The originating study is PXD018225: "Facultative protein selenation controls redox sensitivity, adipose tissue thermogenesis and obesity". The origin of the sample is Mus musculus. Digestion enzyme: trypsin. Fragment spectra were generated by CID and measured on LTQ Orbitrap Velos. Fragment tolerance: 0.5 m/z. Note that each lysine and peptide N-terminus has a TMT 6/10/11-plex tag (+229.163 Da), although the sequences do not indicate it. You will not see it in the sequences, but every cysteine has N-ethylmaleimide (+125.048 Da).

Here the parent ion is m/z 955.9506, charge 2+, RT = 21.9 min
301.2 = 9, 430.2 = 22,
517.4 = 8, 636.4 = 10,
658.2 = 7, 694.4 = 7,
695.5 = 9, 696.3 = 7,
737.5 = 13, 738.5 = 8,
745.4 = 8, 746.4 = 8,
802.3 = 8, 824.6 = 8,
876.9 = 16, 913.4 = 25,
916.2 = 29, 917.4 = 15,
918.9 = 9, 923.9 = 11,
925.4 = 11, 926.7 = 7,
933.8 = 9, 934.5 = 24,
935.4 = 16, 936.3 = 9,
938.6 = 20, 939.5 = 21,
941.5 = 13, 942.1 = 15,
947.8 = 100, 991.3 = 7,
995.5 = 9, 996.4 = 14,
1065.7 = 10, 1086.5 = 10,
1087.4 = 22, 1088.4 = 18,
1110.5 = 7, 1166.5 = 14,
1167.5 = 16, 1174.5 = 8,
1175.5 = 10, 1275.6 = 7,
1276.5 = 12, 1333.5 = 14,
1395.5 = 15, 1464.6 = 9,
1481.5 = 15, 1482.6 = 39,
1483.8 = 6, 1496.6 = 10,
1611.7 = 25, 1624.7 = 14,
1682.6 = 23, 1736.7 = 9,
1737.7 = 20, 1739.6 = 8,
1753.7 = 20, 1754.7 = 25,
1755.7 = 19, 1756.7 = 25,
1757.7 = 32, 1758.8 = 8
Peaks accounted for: b_1 = 301.2 | b_2 = 430.2 | y_5 = 636.4 | b_4 = 745.4 | b_5 = 802.3 | b_6 = 916.2 | p-NH3++ = 947.8 | y_9 = 995.5 | b_8 = 1087.4 | b_8 M+1 = 1088.4 | y_11 = 1166.5 | b_9 = 1174.5 | b_10 = 1275.6 | y_13-NH3 = 1464.6 | y_13 = 1481.5 | b_14 = 1736.7
Best candidate: AESCGNGNSTGYQIR [0.99]
Monoisotopic mass: 1909.8791 Da
Error: +3.9 ppm
Bond coverage: 9 of 14